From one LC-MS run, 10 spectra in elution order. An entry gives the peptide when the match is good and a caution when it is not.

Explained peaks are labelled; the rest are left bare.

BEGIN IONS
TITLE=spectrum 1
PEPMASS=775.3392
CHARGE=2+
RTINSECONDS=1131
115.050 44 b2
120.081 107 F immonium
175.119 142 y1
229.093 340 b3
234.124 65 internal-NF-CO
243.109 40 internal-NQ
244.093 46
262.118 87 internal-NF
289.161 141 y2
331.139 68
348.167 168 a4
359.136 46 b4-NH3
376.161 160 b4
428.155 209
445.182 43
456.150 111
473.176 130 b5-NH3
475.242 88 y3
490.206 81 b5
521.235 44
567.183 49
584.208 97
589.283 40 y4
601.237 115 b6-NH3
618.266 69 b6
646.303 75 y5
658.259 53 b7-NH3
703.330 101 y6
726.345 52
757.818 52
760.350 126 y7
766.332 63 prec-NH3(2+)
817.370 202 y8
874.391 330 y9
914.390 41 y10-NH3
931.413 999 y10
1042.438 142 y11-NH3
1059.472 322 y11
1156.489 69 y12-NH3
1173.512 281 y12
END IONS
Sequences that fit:
1. GGNFNQGGGGGGNWNR picked at isotope +1 (99%)
Modified residues: none
Protein's organism: Psylliodes chrysocephalus
Residues whose order the peaks leave open: none

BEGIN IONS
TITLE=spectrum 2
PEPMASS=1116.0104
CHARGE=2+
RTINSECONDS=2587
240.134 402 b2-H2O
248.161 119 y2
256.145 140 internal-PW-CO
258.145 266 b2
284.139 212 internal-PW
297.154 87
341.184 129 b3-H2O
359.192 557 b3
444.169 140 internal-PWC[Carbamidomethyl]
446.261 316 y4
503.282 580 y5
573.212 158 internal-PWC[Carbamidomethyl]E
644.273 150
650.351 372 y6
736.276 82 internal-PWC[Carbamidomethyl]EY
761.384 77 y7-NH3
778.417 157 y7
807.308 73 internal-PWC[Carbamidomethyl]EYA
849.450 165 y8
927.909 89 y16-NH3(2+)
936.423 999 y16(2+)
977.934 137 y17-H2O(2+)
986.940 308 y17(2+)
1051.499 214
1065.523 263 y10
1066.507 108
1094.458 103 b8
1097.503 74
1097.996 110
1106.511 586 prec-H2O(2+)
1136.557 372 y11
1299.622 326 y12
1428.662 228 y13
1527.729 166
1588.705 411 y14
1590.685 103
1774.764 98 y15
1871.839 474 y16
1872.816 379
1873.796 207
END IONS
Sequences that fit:
1. EKTPWC[Carbamidomethyl]EYAESAQFGPTTK picked at isotope +1 (99%)
Modified residues: carbamidomethylation on C6
Protein's organism: Psylliodes chrysocephalus
Residues whose order the peaks leave open: E1-K2, E10-S11, P16-T17, T18-K19

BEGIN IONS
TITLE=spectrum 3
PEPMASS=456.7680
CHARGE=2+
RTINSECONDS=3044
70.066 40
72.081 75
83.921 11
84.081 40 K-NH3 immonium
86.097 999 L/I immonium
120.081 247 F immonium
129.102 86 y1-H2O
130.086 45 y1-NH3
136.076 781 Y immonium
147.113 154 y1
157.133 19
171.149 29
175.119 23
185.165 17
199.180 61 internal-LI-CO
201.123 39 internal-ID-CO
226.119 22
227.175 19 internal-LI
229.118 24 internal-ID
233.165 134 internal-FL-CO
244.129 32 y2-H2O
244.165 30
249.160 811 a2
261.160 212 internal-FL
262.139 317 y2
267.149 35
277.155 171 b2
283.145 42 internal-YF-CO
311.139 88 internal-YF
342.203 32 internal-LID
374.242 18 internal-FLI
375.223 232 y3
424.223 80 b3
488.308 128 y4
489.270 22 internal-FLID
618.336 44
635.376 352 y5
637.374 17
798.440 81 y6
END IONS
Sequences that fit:
1. LYFLIDK picked at isotope +1 (99%)
Modified residues: none
Protein's organism: Psylliodes chrysocephalus
Residues whose order the peaks leave open: none

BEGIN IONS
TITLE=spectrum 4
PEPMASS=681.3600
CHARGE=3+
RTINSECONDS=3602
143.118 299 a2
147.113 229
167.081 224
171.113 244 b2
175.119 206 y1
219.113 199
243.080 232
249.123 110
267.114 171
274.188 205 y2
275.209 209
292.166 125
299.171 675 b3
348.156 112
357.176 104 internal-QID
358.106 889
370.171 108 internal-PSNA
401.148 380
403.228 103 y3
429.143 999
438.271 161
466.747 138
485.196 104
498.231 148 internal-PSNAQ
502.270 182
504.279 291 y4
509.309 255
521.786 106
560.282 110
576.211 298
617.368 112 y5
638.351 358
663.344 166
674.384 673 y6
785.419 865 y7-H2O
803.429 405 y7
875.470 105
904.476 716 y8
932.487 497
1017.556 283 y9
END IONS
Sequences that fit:
1. GLQIDPSNAQLTEGLTEVR picked at isotope +1 (98%)
Modified residues: none
Protein's organism: Psylliodes chrysocephalus
Residues whose order the peaks leave open: G1-L2, I4-Q10

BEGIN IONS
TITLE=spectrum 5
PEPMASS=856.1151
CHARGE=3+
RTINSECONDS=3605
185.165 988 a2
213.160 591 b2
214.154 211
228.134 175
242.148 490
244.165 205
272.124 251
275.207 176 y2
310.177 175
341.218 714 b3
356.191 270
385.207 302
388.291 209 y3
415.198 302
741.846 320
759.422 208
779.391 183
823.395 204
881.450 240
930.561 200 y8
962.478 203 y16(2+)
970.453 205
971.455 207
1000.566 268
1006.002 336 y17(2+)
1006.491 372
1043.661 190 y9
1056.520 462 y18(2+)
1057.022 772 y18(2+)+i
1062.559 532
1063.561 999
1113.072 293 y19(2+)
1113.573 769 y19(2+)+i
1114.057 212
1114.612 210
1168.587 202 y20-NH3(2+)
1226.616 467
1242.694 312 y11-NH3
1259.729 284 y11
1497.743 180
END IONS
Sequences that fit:
1. VLQLTSYDEEQSELDNLTVLKK picked at isotope +1 (90%)
Modified residues: none
Protein's organism: Psylliodes chrysocephalus
Residues whose order the peaks leave open: V1-L2, Y7-Q11, S12-E13, D15-V19

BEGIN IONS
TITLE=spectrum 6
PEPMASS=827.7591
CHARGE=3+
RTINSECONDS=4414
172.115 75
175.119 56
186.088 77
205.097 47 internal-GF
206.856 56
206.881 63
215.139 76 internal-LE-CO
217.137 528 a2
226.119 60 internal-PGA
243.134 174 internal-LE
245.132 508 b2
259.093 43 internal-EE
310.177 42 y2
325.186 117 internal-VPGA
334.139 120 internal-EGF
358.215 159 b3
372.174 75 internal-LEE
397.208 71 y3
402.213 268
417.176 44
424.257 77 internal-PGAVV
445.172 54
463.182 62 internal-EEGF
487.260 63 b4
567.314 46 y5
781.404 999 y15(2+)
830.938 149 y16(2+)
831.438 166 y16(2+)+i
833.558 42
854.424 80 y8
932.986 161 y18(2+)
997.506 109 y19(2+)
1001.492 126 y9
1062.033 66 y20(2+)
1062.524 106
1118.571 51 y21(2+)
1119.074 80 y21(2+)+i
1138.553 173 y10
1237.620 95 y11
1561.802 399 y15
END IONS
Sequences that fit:
1. MLLEEGFVPGAVVHFGTEGLSYK picked at isotope +1 (99%)
Modified residues: none
Protein's organism: Psylliodes chrysocephalus
Residues whose order the peaks leave open: M1-L2, G6-F7, P9-V12, G16-E18, G19-L20, Y22-K23

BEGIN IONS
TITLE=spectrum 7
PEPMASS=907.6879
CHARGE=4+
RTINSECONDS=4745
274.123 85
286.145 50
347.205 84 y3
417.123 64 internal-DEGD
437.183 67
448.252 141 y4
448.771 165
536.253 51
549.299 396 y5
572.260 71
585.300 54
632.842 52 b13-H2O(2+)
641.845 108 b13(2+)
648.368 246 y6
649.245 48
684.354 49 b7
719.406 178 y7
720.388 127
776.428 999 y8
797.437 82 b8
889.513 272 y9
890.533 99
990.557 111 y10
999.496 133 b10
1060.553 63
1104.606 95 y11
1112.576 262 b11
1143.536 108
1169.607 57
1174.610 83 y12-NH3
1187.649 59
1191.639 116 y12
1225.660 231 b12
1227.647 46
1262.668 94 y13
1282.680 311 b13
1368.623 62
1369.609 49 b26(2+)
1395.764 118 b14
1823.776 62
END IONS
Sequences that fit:
1. GGTAFLHISDLLGIDEGDYTC[Carbamidomethyl]EASNTLGAVTTTAR picked at isotope +1 (99%)
Modified residues: carbamidomethylation on C21
Protein's organism: Psylliodes chrysocephalus
Residues whose order the peaks leave open: G1-H7, S9-D10, D15-E22, T33-R35

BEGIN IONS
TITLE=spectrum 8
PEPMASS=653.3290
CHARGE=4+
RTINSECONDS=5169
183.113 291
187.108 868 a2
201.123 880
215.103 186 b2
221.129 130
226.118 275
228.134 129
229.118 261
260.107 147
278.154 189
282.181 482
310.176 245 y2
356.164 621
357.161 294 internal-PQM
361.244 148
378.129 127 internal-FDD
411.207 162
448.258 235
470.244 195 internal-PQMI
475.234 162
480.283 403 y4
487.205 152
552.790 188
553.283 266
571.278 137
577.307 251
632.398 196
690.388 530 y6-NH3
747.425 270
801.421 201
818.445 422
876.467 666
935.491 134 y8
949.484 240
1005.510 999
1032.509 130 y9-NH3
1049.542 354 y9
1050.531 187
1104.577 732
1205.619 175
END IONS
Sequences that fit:
1. DVPQMITITFDDAINNNNIGLYK picked at isotope +1 (60%)

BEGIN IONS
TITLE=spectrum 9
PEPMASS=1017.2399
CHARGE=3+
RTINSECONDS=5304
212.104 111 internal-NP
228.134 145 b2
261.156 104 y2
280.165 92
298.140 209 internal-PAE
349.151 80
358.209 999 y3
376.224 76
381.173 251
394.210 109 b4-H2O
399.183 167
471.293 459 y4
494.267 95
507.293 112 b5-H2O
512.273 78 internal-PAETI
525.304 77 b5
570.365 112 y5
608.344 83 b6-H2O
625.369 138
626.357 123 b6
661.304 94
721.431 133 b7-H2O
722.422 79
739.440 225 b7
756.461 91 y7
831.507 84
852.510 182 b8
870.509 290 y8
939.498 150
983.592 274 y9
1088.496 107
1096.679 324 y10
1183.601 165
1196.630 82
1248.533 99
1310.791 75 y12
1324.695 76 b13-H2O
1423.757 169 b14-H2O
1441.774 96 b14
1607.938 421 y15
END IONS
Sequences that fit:
1. LNPSITILGC[Carbamidomethyl]SVSVPAETILLNSVVLPNK picked at isotope +1 (99%)
Modified residues: carbamidomethylation on C10
Protein's organism: Psylliodes chrysocephalus
Residues whose order the peaks leave open: L1-N2, P3-I5, G9-V14, P15-E17, T18-I19, S23-V24, N28-K29

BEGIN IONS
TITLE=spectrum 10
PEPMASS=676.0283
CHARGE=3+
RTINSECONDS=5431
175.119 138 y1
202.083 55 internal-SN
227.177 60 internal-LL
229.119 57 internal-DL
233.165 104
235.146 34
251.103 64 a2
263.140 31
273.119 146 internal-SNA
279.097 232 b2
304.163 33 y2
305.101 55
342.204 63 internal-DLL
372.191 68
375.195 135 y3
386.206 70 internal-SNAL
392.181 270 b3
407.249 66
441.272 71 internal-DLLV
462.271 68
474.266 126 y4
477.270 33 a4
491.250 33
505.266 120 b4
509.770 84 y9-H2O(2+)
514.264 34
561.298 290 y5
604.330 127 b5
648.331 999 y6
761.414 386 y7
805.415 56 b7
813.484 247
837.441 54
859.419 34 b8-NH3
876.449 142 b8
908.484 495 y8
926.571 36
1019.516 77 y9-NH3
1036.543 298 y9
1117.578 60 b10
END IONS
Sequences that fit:
1. YDLLVSNALQFLSSVAER picked at isotope +1 (99%)
Modified residues: none
Protein's organism: Psylliodes chrysocephalus
Residues whose order the peaks leave open: Y1-D2, S6-N7

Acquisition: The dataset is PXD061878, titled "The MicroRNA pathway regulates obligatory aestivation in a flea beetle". This sample is of Psylliodes chrysocephalus origin. Recorded for this sample: material: whole body, adult females (pool of 4). The proteins underwent trypsin digestion. Instrument and fragmentation method: Q Exactive, HCD.